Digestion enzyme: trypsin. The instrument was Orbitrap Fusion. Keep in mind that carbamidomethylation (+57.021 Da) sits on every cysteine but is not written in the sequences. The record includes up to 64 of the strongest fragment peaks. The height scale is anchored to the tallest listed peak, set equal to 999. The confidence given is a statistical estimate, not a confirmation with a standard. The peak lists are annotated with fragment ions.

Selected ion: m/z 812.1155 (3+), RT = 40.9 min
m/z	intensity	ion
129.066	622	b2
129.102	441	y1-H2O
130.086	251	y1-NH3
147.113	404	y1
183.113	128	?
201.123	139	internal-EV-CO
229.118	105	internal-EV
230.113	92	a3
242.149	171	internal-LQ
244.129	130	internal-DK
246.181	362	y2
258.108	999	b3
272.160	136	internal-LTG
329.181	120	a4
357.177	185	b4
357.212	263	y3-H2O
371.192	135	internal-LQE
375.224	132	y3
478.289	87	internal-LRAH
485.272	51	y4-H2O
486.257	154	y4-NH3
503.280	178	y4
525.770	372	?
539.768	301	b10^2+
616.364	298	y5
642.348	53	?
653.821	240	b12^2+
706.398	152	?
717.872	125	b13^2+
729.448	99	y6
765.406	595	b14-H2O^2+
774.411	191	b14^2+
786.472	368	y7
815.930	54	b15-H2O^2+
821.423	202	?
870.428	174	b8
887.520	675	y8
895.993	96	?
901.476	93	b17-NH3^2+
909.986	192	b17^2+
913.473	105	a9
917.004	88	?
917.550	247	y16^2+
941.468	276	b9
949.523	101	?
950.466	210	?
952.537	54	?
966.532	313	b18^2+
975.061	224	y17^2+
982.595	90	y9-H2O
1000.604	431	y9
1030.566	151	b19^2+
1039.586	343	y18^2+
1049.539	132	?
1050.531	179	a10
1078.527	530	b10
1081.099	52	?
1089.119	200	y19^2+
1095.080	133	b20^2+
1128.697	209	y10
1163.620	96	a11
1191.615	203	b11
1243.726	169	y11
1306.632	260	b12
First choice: GAEVEDLRAHIDKLTGILQEVK (prob. 0.99)
Modifications: none
Chemical formula: C106H180N30O35
Calculated mass: 2433.3227 Da
Bond coverage: 19 of 21
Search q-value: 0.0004
Neutral mass: 2433.325 Da